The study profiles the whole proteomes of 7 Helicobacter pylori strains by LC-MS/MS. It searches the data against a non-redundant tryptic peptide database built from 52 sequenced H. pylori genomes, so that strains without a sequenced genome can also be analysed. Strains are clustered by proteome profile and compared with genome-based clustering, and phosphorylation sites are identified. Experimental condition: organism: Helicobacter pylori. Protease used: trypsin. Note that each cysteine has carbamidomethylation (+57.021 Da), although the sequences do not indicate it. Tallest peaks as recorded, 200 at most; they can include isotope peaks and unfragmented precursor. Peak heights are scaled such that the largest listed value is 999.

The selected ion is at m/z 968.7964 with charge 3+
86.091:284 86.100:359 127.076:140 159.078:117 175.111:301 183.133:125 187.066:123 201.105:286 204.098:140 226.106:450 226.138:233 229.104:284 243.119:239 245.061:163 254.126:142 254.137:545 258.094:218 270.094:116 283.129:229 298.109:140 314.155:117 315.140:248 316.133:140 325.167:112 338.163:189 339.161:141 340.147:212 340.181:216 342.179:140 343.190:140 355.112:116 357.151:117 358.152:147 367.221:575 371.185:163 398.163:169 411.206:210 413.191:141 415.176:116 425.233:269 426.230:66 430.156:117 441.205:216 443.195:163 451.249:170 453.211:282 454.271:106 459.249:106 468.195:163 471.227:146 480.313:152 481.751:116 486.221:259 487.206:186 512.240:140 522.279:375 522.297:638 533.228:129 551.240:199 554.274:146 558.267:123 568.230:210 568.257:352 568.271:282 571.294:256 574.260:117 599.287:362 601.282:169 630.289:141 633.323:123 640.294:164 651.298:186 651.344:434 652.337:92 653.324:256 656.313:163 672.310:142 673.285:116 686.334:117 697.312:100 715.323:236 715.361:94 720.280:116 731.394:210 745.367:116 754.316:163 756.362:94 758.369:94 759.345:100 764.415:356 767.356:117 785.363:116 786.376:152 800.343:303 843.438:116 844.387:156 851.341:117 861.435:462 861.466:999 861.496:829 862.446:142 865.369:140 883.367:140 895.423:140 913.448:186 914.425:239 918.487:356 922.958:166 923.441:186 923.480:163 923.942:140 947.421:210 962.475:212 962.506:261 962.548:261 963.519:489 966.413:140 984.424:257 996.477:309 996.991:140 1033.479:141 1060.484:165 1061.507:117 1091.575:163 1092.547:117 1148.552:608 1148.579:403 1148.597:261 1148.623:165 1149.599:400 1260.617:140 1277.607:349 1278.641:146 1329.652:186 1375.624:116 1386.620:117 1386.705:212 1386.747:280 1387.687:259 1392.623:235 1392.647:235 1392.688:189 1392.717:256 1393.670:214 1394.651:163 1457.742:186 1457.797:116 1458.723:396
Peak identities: y3++ +LYR = 226.138; y4 +A = 522.297; y5 +E = 651.344; y7 +PL = 861.496; y8 +T = 962.548; y9 +E = 1091.575; y10 +G = 1148.597; y12 +DE = 1392.647; y17++ = 922.958; y18++ +F = 996.477; b8 = 913.448; y11-NH3 = 1260.617; y12-NH3 = 1375.624; y17-NH3++ = 914.425; y24-H2O++ = 1329.652; b8-H2O = 895.423
Potential peptides:
1) IDIEGAWQFPQGGIDEGETPLEALYR, very likely, 90%
Error: -10.5 ppm
Intensity explained: 14%
Bond coverage: 10 of 25
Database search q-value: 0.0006
Observed mass: 2903.367 Da
Stretches of unproven order: I1-Q8, P10-I14, D15-E16, P20-L21, L24-R26